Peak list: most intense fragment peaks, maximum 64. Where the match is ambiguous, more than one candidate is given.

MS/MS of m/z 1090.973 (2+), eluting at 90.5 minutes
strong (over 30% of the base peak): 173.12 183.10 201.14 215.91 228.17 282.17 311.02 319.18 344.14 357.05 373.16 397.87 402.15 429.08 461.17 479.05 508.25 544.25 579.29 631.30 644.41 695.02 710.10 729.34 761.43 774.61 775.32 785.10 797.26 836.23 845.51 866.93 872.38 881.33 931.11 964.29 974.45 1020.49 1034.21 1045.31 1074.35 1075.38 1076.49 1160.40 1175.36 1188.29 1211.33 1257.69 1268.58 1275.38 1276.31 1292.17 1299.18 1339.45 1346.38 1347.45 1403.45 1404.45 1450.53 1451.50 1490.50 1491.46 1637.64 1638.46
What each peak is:
173.12 → a2
183.10 → b2-H2O
201.14 → b2
282.17 → b3-H2O
319.18 → y3
429.08 → b4
544.25 → b5
579.29 → y5
710.10 → y6
797.26 → y7
1045.31 → y9
1160.40 → y10
1275.38 → y11
1276.31 → y11 13C
1346.38 → y12
1347.45 → y12 13C
1403.45 → y13
1404.45 → y13 13C
1490.50 → y14
1491.46 → y14 13C
1637.64 → y15
1638.46 → y15 13C
First choice: VTVEDFSGADDTFSMLM(ox)GDK
Reliability: almost certain, 98%
PTMs: oxidation on M17 | Formula: C92H141N21O36S2 | Monoisotopic mass: 2179.9290 Da | Matched intensity: 39% | Bond coverage: 13 of 19 | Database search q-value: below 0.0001 | Precursor neutral mass: 2179.931 Da

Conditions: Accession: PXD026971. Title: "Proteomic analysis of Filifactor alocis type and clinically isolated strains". organism=Filifactor alocis. The sample: material: cells; medium: fastidious anaerobe agar; time: 3 days; extract: tryptic digest (PreOmics iST). Proteins were digested with trypsin. The mass spectrometer used was Orbitrap Fusion, with HCD as the fragmentation method. MS2 resolution: low (0.5 m/z tolerance).